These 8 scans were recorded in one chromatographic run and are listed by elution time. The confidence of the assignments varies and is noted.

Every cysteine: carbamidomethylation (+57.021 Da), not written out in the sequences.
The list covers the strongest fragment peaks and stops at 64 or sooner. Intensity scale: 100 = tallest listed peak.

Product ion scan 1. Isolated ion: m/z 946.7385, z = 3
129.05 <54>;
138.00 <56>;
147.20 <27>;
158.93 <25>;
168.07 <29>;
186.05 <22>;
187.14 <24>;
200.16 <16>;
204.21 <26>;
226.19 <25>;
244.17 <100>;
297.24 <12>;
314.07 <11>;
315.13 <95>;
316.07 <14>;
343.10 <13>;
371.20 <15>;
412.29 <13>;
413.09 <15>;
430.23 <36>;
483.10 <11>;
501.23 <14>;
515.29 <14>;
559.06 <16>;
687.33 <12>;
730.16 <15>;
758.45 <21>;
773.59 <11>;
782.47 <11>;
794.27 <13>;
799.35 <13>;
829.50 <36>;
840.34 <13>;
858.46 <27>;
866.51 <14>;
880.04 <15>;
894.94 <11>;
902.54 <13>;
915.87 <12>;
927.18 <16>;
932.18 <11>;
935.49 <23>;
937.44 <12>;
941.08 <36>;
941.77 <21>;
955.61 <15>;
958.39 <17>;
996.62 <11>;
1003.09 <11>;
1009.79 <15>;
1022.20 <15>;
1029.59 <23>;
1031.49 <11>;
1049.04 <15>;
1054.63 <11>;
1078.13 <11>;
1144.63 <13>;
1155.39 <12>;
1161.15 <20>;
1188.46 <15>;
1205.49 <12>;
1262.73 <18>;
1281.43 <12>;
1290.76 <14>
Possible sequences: unknown

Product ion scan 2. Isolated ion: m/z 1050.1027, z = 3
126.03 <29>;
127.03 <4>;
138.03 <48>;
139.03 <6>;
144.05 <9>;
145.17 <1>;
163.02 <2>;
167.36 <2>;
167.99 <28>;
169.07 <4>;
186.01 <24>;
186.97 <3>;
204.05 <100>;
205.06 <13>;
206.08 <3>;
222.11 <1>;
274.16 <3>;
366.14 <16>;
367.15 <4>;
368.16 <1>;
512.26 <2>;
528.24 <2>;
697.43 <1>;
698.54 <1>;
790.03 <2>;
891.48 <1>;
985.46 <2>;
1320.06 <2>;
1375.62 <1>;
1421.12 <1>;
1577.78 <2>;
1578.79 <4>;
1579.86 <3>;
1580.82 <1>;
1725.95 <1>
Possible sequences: unknown

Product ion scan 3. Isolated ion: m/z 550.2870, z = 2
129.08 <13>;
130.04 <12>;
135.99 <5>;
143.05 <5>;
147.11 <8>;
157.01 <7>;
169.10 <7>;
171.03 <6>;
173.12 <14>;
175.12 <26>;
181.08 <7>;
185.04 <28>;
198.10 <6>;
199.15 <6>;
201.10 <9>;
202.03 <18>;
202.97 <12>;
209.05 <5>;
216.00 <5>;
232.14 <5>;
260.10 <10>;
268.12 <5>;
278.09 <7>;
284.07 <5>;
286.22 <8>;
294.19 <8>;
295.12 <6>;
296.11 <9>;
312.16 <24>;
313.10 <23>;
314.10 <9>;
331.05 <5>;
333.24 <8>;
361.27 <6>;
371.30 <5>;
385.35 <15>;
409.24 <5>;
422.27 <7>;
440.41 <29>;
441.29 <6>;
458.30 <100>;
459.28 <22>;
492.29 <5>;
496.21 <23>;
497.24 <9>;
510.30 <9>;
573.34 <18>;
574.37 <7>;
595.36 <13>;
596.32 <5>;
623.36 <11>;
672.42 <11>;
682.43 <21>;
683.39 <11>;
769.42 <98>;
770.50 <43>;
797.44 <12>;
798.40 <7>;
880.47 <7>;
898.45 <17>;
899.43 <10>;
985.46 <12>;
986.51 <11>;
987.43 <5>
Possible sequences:
1. DSQPVDPTLK [almost certain]
Matched intensity: 51%
Labelled peaks: 147.11 -> y1; 260.10 -> y2; 361.27 -> y3; 458.30 -> y4; 573.34 -> y5; 672.42 -> y6; 769.42 -> y7; 385.35 -> y7++; 331.05 -> b3; 129.08 -> y1-H2O; 880.47 -> y8-NH3; 185.04 -> b2-H2O; 510.30 -> b5-NH3; 175.12 -> a2; 440.41 -> y8-H2O++ or y4-H2O; 459.28 -> y4 isotope; 574.37 -> y5 isotope; 770.50 -> y7 isotope

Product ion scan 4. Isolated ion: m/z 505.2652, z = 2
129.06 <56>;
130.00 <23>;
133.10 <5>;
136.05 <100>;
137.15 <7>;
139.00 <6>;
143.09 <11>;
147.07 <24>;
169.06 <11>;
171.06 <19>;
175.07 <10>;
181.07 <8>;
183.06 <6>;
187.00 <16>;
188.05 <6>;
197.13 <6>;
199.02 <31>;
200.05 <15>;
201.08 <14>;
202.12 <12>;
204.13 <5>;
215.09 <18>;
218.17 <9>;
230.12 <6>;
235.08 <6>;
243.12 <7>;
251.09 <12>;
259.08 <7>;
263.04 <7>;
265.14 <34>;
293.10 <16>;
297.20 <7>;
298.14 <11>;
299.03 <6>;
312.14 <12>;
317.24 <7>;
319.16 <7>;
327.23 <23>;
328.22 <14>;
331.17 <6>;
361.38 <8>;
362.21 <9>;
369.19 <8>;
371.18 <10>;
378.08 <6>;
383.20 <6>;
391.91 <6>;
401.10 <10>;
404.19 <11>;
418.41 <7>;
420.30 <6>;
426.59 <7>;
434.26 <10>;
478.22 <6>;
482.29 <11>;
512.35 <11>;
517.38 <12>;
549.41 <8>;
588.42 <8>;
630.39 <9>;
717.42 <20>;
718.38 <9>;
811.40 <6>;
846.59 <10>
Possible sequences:
1. YEEALSVAK [almost certain]
Matched intensity: 25%
Labelled peaks: 147.07 -> y1; 218.17 -> y2; 317.24 -> y3; 404.19 -> y4; 517.38 -> y5; 588.42 -> y6; 717.42 -> y7; 293.10 -> b2; 129.06 -> y1-H2O; 265.14 -> a2; 718.38 -> y7 isotope

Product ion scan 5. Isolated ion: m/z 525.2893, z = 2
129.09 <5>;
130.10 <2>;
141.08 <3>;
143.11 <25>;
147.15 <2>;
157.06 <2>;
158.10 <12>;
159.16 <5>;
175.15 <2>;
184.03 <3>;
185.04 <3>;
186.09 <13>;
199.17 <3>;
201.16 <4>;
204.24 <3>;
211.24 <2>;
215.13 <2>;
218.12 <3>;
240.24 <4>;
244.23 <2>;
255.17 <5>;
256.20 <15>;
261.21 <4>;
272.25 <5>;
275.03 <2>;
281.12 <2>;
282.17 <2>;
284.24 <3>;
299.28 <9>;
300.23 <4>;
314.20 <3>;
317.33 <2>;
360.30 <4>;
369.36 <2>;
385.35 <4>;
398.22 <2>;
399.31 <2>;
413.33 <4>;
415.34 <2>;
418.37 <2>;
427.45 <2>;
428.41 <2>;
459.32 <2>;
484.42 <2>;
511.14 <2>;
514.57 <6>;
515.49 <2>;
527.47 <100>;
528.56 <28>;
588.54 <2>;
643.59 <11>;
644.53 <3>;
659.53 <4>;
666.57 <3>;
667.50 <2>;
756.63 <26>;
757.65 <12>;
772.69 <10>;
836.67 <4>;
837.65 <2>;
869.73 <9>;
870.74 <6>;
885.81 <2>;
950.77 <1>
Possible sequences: no confident match

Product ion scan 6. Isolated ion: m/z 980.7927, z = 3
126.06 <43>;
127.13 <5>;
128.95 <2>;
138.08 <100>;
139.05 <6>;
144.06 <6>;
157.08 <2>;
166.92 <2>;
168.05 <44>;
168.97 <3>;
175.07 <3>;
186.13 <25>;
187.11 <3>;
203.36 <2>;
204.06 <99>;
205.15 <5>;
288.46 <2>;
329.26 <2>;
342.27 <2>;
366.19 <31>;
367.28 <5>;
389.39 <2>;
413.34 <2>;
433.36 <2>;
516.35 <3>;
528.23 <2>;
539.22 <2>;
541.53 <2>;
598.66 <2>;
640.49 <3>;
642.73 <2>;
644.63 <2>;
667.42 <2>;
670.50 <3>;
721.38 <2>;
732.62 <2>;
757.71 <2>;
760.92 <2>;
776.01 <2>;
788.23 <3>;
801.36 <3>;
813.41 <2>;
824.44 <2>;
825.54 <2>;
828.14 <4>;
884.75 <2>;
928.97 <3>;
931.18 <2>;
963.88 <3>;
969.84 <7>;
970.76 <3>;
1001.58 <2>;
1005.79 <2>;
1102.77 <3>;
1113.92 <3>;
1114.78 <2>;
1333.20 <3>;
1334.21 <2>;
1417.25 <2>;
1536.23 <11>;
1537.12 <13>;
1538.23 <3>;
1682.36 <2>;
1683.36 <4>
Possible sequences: unidentified

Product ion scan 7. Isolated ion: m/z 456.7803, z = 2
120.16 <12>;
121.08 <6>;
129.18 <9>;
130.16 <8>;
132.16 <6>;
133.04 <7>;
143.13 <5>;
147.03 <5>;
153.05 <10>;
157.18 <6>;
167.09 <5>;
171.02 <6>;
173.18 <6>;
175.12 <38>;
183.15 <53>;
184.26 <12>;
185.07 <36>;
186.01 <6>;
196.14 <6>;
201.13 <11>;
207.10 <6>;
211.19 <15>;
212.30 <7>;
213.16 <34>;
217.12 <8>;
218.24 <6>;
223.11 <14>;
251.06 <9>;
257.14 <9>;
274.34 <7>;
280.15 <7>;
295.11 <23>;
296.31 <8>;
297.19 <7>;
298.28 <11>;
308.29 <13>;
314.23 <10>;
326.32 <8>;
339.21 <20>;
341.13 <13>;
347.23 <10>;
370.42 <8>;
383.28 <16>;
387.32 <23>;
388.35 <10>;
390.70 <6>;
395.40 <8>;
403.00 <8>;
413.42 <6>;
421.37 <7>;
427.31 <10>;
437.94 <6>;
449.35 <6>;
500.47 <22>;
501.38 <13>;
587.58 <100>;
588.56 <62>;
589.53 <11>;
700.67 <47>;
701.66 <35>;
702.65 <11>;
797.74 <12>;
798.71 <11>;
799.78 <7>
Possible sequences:
1. DPLSILVR [almost certain]
Matched intensity: 41%
Labelled peaks: 175.12 -> y1; 274.34 -> y2; 387.32 -> y3; 500.47 -> y4; 251.06 -> y4++; 587.58 -> y5; 700.67 -> y6; 797.74 -> y7; 213.16 -> b2; 326.32 -> b3; 413.42 -> b4; 157.18 -> y1-H2O; 370.42 -> y3-NH3; 308.29 -> b3-H2O; 395.40 -> b4-H2O; 185.07 -> a2; 298.28 -> a3

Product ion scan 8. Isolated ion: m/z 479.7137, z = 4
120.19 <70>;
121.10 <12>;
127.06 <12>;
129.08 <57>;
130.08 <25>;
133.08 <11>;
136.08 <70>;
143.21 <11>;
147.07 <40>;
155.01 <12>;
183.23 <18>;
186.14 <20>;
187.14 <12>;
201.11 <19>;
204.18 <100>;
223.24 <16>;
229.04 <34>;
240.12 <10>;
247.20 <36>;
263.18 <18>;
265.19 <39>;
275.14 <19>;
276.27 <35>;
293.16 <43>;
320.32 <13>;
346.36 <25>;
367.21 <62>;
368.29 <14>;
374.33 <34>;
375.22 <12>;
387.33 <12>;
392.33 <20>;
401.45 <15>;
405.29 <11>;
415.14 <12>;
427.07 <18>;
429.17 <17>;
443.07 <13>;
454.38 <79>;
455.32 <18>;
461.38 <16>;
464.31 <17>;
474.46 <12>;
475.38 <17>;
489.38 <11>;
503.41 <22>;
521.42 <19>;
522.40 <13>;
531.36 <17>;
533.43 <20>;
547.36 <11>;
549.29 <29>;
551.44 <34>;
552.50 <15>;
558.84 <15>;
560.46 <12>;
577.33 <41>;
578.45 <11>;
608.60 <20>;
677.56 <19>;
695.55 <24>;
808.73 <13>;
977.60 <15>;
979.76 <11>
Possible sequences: unassigned

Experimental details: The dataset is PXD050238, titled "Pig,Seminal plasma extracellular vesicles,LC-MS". The sample was sourced from Sus scrofa domesticus. Conditions of this sample: strain: Yorkshire; material: seminal plasma extracellular vesicles; extract: ultracentrifugation-isolated vesicles, urea lysis, FASP trypsin digest. The proteins had been digested by trypsin. Tandem mass spectra were obtained on Orbitrap Fusion by means of HCD fragmentation. Expect fragment mass errors of up to 0.5 m/z.